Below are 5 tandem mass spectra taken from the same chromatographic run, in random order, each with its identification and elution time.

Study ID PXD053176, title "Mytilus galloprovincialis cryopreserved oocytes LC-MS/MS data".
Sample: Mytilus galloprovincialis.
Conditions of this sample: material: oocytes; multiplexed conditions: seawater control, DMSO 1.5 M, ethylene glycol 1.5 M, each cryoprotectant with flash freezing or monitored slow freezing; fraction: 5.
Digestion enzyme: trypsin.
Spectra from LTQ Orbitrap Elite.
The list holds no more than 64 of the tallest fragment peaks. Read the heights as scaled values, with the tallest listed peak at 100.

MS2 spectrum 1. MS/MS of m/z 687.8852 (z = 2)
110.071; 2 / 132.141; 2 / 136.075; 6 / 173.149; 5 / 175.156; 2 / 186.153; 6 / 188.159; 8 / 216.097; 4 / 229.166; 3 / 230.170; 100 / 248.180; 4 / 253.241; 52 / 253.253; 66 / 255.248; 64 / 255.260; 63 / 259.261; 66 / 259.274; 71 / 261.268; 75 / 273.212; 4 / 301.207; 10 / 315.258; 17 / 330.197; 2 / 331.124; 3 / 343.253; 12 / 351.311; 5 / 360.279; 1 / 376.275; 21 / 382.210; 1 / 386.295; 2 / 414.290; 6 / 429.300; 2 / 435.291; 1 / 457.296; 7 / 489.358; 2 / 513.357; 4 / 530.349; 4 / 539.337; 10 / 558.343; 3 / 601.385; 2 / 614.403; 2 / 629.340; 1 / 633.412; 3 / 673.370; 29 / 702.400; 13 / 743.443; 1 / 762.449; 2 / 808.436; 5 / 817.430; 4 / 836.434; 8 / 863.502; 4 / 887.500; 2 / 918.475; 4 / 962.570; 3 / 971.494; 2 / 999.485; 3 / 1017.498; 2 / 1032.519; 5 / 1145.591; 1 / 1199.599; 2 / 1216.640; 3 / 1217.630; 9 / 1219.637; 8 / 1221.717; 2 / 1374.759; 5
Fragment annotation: 376.275 (y1 +K[TMT6plex]), 539.337 (y2 +Y), 702.400 (y3 +Y), 817.430 (y4 +D), 918.475 (y5 +T), 1032.519 (y6 +N), 343.253 (b1 +[TMT6plex]-I), 457.296 (b2 +N), 558.343 (b3 +T), 673.370 (b4 +D), 836.434 (b5 +Y), 315.258 (a1), 429.300 (a2), 530.349 (a3), 808.436 (a5), 1374.759 (prec), 136.075 (imm. Y), 230.170 (whole tag)
Best match: [TMT6plex]-INTDYYK[TMT6plex]
Confidence: very strong, 99%
Not ruled out: none close
Probably mixed in: [TMT6plex]-AIVTEGSIK[TMT6plex] (2+), giving 414.290 (b2), 489.358 (y2), 513.357 (b3), 614.403 (b4), 633.412 (y4), 743.443 (b5), 762.449 (y5), 863.502 (y6), 887.500 (b7), 962.570 (y7)
Recorded at 99.4 min

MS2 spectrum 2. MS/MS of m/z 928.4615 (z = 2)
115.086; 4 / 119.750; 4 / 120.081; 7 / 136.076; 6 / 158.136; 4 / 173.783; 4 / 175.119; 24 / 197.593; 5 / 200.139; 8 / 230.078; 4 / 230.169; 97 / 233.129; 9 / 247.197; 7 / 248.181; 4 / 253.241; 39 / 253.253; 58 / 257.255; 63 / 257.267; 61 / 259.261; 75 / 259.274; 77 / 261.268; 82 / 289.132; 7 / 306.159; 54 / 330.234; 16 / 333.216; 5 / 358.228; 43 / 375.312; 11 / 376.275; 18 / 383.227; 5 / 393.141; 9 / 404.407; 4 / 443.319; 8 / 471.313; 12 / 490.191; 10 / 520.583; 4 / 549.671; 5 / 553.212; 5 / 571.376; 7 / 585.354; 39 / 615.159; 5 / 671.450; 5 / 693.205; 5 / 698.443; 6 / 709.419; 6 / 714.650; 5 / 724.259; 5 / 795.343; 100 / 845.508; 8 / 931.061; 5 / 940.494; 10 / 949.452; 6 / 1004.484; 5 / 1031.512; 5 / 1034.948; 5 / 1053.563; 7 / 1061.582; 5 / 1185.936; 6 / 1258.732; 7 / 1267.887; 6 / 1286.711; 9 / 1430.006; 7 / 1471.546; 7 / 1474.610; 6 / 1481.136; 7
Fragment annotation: 175.119 (y1 +R), 306.159 (y2 +M), 795.343 (y7), 358.228 (b1 +[TMT6plex]-Q), 471.313 (b2 +L), 585.354 (b3 +N), 698.443 (b4 +I), 845.508 (b5 +F), 1061.582 (b7 +TD), 289.132 (y2-NH3), 330.234 (a1), 443.319 (a2), 230.078 (int. GGD), 393.141 (int. YGGD), 490.191 (int. PYGGD), 120.081 (imm. F), 136.076 (imm. Y), 230.169 (whole tag)
Best match: [TMT6plex]-QLNIFTDPYGGDMR
Confidence: very strong, 99%
Not ruled out: none close
Recorded at 146.2 min

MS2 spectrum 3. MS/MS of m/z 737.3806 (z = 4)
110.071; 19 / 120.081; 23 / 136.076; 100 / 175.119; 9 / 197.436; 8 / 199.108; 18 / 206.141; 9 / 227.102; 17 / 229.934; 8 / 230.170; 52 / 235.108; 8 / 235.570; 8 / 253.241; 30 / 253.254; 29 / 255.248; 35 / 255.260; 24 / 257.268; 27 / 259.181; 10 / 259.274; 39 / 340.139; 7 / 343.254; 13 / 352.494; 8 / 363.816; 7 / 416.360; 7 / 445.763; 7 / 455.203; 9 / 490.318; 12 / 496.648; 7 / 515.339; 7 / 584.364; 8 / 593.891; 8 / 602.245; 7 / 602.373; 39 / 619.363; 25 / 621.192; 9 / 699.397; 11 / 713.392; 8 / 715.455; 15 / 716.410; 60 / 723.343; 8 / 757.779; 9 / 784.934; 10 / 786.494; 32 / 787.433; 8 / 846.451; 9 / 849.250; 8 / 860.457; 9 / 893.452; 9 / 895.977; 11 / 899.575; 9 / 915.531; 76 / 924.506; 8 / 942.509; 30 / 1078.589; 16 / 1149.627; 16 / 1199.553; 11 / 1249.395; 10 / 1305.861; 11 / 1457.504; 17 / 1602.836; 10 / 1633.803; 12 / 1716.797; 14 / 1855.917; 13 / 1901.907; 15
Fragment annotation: 490.318 (y2 +NK[TMT6plex]), 619.363 (y3 +E), 716.410 (y4 +P), 942.509 (y6 +PE), 343.254 (b1 +[TMT6plex]-I), 515.339 (b3 +AT), 602.373 (b4 +S), 715.455 (b5 +L), 786.494 (b6 +A), 915.531 (b7 +E), 1078.589 (b8 +Y), 1149.627 (b9 +A), 699.397 (y4-NH3), 924.506 (y6-H2O), 584.364 (b4-H2O), 199.108 (int. PE-CO), 227.102 (int. PE), 235.108 (int. YA), 136.076 (imm. Y), 230.170 (whole tag)
Best match: [TMT6plex]-IATSLAEYAYSTGAAAAYPEPENK[TMT6plex]
Confidence: very strong, 99%
Not ruled out: none close
Recorded at 163.3 min

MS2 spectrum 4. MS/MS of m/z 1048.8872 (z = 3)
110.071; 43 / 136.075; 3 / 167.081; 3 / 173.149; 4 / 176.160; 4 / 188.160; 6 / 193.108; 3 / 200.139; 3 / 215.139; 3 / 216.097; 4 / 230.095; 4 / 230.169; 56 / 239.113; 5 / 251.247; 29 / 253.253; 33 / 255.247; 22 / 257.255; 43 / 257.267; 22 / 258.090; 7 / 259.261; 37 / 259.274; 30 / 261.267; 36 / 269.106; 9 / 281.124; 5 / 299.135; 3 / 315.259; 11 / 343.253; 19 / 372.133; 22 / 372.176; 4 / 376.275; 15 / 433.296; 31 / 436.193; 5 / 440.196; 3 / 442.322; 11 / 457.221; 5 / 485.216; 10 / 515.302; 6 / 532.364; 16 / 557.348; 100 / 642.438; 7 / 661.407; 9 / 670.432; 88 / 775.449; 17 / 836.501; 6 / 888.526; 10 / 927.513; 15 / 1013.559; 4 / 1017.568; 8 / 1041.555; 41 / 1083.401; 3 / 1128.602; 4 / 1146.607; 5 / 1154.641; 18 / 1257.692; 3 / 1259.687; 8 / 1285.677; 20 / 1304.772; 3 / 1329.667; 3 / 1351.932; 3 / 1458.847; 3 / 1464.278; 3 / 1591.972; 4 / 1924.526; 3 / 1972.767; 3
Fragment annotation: 376.275 (y1 +K[TMT6plex]), 433.296 (y2 +G), 532.364 (y3 +V), 661.407 (y4 +E), 775.449 (y5 +N), 888.526 (y6 +I), 1017.568 (y7 +E), 1146.607 (y8 +E), 343.253 (b1 +[TMT6plex]-I), 442.322 (b2 +V), 557.348 (b3 +D), 670.432 (b4 +I), 927.513 (b6 +PC[Carbamidomethyl]), 1041.555 (b7 +N), 1154.641 (b8 +I), 1285.677 (b9 +M), 1128.602 (y8-H2O), 315.259 (a1), 642.438 (a4), 1013.559 (a7), 1257.692 (a9), 216.097 (int. TN), 230.095 (int. PC[Carbamidomethyl]-CO), 239.113 (int. HT), 258.090 (int. PC[Carbamidomethyl]), 269.106 (int. MH), 372.133 (int. PC[Carbamidomethyl]N), 372.176 (int. LEE), 485.216 (int. IPC[Carbamidomethyl]N), 110.071 (imm. H), 230.169 (whole tag)
Best match: [TMT6plex]-IVDIPC[Carbamidomethyl]NIMHTNTFLEEINEVGK[TMT6plex]
Confidence: very strong, 99%
Not ruled out: none close
Recorded at 183.8 min

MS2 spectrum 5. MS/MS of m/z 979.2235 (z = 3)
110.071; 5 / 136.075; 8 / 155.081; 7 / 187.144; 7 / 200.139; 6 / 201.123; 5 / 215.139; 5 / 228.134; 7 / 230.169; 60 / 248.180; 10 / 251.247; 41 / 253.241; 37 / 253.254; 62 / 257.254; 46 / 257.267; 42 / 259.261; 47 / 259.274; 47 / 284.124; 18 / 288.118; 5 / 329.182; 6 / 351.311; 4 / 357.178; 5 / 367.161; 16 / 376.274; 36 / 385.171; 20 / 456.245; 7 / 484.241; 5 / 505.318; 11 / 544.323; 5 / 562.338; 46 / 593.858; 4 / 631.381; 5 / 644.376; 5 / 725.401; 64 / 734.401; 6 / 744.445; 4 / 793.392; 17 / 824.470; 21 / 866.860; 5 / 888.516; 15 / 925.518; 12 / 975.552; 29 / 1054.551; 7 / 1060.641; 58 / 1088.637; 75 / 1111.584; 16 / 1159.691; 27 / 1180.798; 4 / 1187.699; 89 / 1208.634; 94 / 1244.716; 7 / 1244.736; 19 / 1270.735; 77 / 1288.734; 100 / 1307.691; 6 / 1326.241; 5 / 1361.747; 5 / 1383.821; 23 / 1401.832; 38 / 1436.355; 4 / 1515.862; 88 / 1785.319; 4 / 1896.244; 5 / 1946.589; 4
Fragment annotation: 376.274 (y1 +K[TMT6plex]), 505.318 (y2 +E), 562.338 (y3 +G), 725.401 (y4 +Y), 824.470 (y5 +V), 925.518 (y6 +T), 1054.551 (y7 +E), 1111.584 (y8 +G), 1208.634 (y9 +P), 1307.691 (y10 +V), 888.516 (b4), 975.552 (b5 +S), 1088.637 (b6 +L), 1187.699 (b7 +V), 1288.734 (b8 +T), 1401.832 (b9 +L), 1515.862 (b10 +N), 544.323 (y3-H2O), 1270.735 (b8-H2O), 1383.821 (b9-H2O), 1060.641 (a6), 155.081 (int. PG), 187.144 (int. TL-CO), 200.139 (int. LN-CO), 201.123 (int. SL), 215.139 (int. TL), 228.134 (int. LN), 284.124 (int. PGE), 288.118 (int. GET), 329.182 (int. TLN), 385.171 (int. PGET), 484.241 (int. PGETV), 136.075 (imm. Y), 230.169 (whole tag)
Best match: [TMT6plex]-GK[TMT6plex]EDSLVTLNLVPGETVYGEK[TMT6plex]
Confidence: very strong, 99%
Not ruled out: none close
Recorded at 144.5 min